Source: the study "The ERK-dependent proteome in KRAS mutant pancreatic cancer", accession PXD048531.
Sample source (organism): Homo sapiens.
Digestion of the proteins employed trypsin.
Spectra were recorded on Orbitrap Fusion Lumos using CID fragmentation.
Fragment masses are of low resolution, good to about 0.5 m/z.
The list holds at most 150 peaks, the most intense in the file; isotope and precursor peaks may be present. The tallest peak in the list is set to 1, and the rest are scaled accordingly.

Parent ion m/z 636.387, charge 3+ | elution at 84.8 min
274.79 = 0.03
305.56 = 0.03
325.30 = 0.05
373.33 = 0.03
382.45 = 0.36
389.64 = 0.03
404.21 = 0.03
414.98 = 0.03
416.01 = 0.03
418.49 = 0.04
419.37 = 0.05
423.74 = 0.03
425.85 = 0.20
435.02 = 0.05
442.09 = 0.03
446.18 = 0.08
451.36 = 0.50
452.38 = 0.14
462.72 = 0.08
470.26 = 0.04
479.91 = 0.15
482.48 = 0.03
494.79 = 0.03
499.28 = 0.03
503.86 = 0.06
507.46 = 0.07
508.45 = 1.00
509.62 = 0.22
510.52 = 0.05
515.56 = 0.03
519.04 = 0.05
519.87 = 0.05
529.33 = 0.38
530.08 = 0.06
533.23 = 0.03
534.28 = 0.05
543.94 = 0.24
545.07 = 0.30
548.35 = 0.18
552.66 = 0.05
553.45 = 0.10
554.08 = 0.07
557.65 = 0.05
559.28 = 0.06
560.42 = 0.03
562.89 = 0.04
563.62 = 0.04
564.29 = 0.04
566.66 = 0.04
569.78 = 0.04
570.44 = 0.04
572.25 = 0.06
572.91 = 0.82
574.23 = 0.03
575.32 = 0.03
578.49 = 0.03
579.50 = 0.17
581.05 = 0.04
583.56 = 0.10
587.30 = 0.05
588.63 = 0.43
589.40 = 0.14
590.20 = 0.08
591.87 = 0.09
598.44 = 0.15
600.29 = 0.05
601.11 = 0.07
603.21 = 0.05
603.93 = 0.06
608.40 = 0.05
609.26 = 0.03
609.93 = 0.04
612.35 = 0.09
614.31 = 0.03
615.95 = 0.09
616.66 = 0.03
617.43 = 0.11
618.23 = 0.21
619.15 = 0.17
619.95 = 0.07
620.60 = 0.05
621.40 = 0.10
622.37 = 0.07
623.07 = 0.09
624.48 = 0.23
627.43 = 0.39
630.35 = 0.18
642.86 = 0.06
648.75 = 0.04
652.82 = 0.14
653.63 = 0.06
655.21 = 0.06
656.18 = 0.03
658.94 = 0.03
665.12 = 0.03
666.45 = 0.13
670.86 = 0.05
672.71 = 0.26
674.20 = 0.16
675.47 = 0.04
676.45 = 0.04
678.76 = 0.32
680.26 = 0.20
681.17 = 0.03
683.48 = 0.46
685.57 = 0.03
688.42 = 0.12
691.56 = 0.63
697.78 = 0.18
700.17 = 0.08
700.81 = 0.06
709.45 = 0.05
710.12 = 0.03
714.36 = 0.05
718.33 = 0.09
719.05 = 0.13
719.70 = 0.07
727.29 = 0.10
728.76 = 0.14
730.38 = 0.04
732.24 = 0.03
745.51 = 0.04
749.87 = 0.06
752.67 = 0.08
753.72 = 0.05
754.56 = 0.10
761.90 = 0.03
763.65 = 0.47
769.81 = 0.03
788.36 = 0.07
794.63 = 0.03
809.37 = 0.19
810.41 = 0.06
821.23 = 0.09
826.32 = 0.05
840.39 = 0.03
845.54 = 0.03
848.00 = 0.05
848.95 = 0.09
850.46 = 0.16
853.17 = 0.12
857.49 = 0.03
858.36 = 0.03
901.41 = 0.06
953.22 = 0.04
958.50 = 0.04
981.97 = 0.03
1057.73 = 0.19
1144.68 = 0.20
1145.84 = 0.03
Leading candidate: (tmtpro)-EAGLILGVSPSAGK(tmtpro) (firm)
PTMs: a TMTpro tag on the N-terminus and a TMTpro tag on K14
Intensity explained: 36%
Bonds covered: 8 of 13
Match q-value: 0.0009
Source protein: DnaJ homolog subfamily C member 15 (DNAJC15, Q9Y5T4)
Organism: Homo sapiens
Order not shown by the fragments: E1-L4, I5-G7
Peak identities:
382.45 y5++
425.85 y6++
451.36 y1
452.38 y1 isotope
479.91 b7++
508.45 y2
509.62 y2 isotope
529.33 b8++
572.91 b9++
579.50 y3
621.40 b10++
666.45 y4
675.47 b4
691.56 b12-H2O++
763.65 y5
850.46 y6
1057.73 b8
1144.68 b9
1145.84 b9 isotope